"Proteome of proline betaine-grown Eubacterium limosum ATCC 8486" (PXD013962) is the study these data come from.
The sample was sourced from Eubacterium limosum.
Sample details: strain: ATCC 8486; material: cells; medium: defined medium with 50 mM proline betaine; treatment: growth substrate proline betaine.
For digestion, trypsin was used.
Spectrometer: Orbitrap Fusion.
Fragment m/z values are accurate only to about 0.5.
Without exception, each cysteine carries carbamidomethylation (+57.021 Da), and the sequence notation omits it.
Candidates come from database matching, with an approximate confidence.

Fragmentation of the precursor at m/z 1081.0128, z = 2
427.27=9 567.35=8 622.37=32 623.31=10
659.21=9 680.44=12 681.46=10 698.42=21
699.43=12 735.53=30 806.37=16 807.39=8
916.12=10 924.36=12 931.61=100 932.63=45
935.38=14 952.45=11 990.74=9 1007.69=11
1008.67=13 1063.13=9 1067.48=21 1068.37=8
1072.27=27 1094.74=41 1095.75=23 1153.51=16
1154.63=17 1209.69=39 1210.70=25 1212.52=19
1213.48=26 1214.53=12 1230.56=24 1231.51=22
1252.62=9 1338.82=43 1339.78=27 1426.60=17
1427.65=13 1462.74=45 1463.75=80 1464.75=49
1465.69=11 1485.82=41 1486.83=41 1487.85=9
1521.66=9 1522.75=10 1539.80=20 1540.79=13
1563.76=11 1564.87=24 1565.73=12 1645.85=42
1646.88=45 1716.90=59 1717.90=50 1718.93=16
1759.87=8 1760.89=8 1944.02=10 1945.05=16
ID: SGNSVACFEDYPVLGYAIAK (99%)
Modified residues: only the fixed ones
Calculated mass: 2160.0198 Da
Share of listed intensity explained: 71%
Bonds covered: 11 of 19
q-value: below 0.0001
From protein: Glutamine ABC transporter substrate-binding protein (B2M23_07330, A0AAC9QTI4)
Location: 184-203
Organism: Eubacterium limosum
Measured neutral mass: 2160.011 Da
Peak labels:
427.27=9(b5-18) 567.35=8(n/a) 622.37=32(y6) 623.31=10(y6 isotope)
659.21=9(b7-17) 680.44=12(n/a) 681.46=10(n/a) 698.42=21(n/a)
699.43=12(n/a) 735.53=30(y7) 806.37=16(b8-17) 807.39=8(b8-17 isotope)
916.12=10(n/a) 924.36=12(a9) 931.61=100(y9) 932.63=45(y9 isotope)
935.38=14(b9-17) 952.45=11(b9) 990.74=9(n/a) 1007.69=11(n/a)
1008.67=13(n/a) 1063.13=9(n/a) 1067.48=21(b10) 1068.37=8(b10 isotope)
1072.27=27(parent-18^2+) 1094.74=41(y10) 1095.75=23(y10 isotope) 1153.51=16(n/a)
1154.63=17(n/a) 1209.69=39(y11) 1210.70=25(y11 isotope) 1212.52=19(b11-18)
1213.48=26(b11-17) 1214.53=12(b11-17 isotope) 1230.56=24(b11) 1231.51=22(b11 isotope)
1252.62=9(n/a) 1338.82=43(y12) 1339.78=27(y12 isotope) 1426.60=17(b13)
1427.65=13(b13 isotope) 1462.74=45(n/a) 1463.75=80(n/a) 1464.75=49(n/a)
1465.69=11(n/a) 1485.82=41(y13) 1486.83=41(y13 isotope) 1487.85=9(n/a)
1521.66=9(b14-18) 1522.75=10(b14-17) 1539.80=20(b14) 1540.79=13(b14 isotope)
1563.76=11(n/a) 1564.87=24(n/a) 1565.73=12(n/a) 1645.85=42(y14)
1646.88=45(y14 isotope) 1716.90=59(y15) 1717.90=50(y15 isotope) 1718.93=16(n/a)
1759.87=8(b16) 1760.89=8(b16 isotope) 1944.02=10(b18) 1945.05=16(n/a)